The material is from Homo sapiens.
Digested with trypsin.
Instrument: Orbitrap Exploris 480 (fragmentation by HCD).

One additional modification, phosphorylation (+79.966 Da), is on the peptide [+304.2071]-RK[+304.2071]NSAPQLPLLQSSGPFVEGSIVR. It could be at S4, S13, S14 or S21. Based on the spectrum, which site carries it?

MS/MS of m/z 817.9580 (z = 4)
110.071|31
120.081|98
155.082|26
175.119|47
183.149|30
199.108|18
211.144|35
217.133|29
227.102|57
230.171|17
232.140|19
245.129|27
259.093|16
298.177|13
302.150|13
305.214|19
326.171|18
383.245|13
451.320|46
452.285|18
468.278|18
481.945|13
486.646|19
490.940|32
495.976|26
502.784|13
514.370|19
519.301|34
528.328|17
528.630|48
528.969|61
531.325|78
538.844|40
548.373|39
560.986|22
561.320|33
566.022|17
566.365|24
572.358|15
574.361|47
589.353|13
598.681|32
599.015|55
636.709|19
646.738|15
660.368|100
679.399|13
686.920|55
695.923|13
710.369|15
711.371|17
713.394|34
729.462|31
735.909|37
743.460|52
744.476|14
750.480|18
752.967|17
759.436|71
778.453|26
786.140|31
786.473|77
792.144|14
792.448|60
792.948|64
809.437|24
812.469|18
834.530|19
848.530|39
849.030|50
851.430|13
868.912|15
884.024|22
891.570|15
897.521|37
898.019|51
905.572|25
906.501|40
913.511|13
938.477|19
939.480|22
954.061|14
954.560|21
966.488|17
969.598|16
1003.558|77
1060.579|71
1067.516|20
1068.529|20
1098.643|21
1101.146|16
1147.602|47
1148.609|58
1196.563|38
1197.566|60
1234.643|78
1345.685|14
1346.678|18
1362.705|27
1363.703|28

The peptide is [+304.2071]-RK[+304.2071]NS[+79.9663]APQLPLLQSSGPFVEGSIVR, with the modification on S4. The modification must be on S4, not on S13, to fit b8 2+ at 792.448, b10 2+ at 897.521 and y12 at 1234.643. ion(s): b8 2+ at 792.448, y11 at 1147.602 and y12 at 1234.643 | fits: S4 | does not fit: S14. The evidence from y5 at 531.325, y6 at 660.368 and y12 at 1234.643 fits S4 and not S21.

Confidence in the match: 99%
Matched peaks:
- 660.368: y6
- 120.081: F immonium
- 531.325: y5
- 1234.643: y12
- 1003.558: y9
- 1060.579: y10
- 759.436: y7
- 792.948: b8 2+ 13C
- 792.448: b8 2+
- 1148.609: y11 13C
- 686.920: b7-H3PO4 2+
- 599.015: b10 3+ 13C
- 743.460: b8-H3PO4 2+
- 898.019: b10 2+ 13C
- 849.030: b10-H3PO4 2+ 13C
- 574.361: b5-H3PO4 2+
- 1147.602: y11
- 175.119: y1
- 538.844: b4-H3PO4 2+
- 906.501: y8
- 848.530: b10-H3PO4 2+
- 897.521: b10 2+
- 735.909: b7 2+
- 211.144: internal LP
- 561.320: b9 3+ 13C
- 490.940: b7 3+
- 598.681: b10 3+
- 183.149: internal LP-CO
- 217.133: internal PF-CO
- 1363.703: y13 13C
- 1362.705: y13
- 245.129: internal PF
- 155.082: internal GP
- 560.986: b9 3+
- 954.560: b11 2+ 13C
- 305.214: whole tag
- 452.285: internal QLPL
- 1346.678: y13-NH3 13C
- 954.061: b11 2+
- 1345.685: y13-NH3
- 302.150: internal GPF